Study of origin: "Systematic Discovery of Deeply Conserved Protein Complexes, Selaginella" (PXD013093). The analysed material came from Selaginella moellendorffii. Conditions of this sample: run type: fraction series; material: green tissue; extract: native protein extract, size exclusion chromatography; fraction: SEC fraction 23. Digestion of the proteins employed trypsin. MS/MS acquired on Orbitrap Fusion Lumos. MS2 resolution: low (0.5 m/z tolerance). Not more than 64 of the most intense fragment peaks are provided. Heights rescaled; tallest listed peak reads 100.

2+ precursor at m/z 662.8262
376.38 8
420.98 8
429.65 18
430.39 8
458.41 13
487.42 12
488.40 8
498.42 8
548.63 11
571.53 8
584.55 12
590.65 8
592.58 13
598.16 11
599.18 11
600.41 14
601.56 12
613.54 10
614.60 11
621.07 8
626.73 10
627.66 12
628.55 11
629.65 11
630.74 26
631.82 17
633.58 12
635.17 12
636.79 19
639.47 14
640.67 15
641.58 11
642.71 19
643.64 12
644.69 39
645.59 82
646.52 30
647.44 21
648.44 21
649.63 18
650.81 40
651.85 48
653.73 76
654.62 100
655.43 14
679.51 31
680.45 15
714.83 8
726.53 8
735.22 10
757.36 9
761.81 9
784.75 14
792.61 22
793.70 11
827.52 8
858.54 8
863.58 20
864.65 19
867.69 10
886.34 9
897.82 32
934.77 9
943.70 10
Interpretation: ASMTAALSESTAGK
Estimated confidence: 98%
Modified residues: none; Error: +2.9 ppm; Bond coverage: 7 of 13; Residues whose order the peaks leave open: S2-T4, E9-S10, T11-K14
Annotated peaks: 376.38 y_4 | 592.58 y_6 | 679.51 y_7 | 792.61 y_8 | 863.58 y_9 | 934.77 y_10 | 627.66 y_13 2+ | 653.73 parent-H2O 2+ | 680.45 y_7 isotope | 793.70 y_8 isotope